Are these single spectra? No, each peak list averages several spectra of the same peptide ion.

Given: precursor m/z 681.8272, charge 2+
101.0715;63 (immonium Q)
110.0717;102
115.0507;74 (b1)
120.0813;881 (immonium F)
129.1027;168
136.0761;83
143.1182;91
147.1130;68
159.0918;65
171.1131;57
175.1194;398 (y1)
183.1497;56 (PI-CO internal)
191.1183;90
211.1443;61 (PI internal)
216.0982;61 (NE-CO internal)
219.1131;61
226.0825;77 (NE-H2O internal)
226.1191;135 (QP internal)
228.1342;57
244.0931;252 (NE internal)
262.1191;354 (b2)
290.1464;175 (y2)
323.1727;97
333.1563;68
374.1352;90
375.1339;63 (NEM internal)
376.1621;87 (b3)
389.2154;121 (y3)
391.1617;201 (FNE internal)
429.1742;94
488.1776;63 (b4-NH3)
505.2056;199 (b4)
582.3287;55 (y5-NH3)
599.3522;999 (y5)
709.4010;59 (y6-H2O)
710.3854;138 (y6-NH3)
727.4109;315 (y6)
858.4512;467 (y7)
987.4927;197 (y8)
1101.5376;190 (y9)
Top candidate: (+43.01)-AFNEMQPIVDR
Estimated probability: 99%
Not ruled out: none in contention
Molecular formula: C58H91N17O19S; Monoisotopic mass: 1361.6398 Da; Protein's organism: Escherichia coli; Order not fixed by the main ion series: P7-I8

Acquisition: The analysed material came from Escherichia coli. Acquired with HCD fragmentation.